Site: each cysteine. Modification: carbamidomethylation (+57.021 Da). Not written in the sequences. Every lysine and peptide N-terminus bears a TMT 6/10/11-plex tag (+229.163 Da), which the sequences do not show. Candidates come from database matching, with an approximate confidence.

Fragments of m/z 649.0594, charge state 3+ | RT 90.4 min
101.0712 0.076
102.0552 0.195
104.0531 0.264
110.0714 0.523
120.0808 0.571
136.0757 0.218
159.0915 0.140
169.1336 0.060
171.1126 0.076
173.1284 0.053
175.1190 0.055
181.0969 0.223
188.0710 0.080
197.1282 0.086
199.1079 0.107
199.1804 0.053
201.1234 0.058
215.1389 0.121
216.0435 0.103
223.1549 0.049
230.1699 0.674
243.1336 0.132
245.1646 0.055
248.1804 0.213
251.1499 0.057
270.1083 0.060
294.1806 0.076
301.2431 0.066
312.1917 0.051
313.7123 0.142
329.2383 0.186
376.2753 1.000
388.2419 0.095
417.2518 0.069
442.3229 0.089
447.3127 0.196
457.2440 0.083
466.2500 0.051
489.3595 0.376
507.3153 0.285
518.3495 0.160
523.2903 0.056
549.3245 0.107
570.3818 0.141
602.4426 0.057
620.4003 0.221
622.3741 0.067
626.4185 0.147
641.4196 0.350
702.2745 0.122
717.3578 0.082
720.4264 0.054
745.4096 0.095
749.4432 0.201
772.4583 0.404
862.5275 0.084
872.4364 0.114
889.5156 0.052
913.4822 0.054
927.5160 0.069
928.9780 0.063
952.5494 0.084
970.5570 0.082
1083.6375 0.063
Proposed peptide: VIQAMPTLIELMK [firm]
Molecular formula: C83[13C]8H159N17[15N]2O22S2
Error: +0.3 ppm
From protein: Karyopherin (importin) beta 1 (KPNB1, A0A669CEL7)
Location: 428-440
Protein's organism: Oreochromis niloticus
Measured neutral mass: 1944.156 Da
Order taken from the database: P6-T7
Ions assigned: 376.2753: y1 | 230.1699: cleaved tag | 772.4583: b5 | 641.4196: b4 | 507.3153: y2 | 104.0531: immonium M | 620.4003: y3 | 749.4432: y4 | 102.0552: immonium E | 329.2383: b1 | 570.3818: b3 | 442.3229: b2 | 862.5275: y5 | 952.5494: b7-H2O | 970.5570: b7 | 101.0712: immonium Q | 294.1806: int(PTL-H2O) | 301.2431: a1 | 1083.6375: b8 | 312.1917: int(PTL)

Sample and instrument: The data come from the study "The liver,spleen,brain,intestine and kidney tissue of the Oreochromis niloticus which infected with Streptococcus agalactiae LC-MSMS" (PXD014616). The material is from Oreochromis niloticus niloticus. Conditions of this sample: fraction: 10. Enzymatic digestion was performed using trypsin. Fragmentation by HCD; spectra measured on Q Exactive.